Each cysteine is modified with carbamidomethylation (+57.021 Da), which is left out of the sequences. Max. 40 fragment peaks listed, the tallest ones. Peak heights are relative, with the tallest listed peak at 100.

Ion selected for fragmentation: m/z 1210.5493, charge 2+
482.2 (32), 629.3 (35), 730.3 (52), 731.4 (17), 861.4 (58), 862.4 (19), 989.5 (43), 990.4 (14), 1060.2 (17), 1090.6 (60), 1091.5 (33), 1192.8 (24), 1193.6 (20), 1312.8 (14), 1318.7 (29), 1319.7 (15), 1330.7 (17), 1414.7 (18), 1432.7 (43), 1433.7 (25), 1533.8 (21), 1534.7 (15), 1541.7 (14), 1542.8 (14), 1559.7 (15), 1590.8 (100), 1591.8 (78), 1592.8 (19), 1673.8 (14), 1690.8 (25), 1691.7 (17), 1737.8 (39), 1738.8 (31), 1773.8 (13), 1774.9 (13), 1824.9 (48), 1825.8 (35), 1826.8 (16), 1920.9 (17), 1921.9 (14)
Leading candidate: TAEFFSFGTNDLTQMTFGYSR
How sure: 99%
Calculated monoisotopic mass: 2419.0791 Da | Explained intensity: 91% | Taxon: Chlamydomonas reinhardtii | Residues the ladder does not order: T1-E3, D11-L12, G18-R21
Fragment matches:
482.2 32 y4
629.3 35 y5
730.3 52 y6
731.4 17 y6 13C
861.4 58 y7
862.4 19 y7 13C
989.5 43 y8
990.4 14 y8 13C
1060.2 17 y18²⁺
1090.6 60 y9
1091.5 33 y9 13C
1192.8 24 none
1193.6 20 none
1312.8 14 none
1318.7 29 y11
1319.7 15 y11 13C
1330.7 17 b12
1414.7 18 b13-NH3 or y12-H2O
1432.7 43 y12
1433.7 25 y12 13C
1533.8 21 y13
1534.7 15 y13 13C
1541.7 14 b14-H2O
1542.8 14 b14-NH3
1559.7 15 b14
1590.8 100 y14
1591.8 78 y14 13C
1592.8 19 none
1673.8 14 b15-NH3
1690.8 25 b15
1691.7 17 b15 13C
1737.8 39 y15
1738.8 31 y15 13C
1773.8 13 b16-H2O
1774.9 13 b16-H2O 13C
1824.9 48 y16
1825.8 35 y16 13C
1826.8 16 none
1920.9 17 b17-H2O
1921.9 14 none

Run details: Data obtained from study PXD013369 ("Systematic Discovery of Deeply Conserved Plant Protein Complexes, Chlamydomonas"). The sample was prepared from Chlamydomonas reinhardtii. Conditions of this sample: run type: fraction series; material: whole cells; fraction: 50. Enzymatic digestion was performed using trypsin. Fragmentation mode: CID. MS2 resolution: low (0.5 m/z tolerance).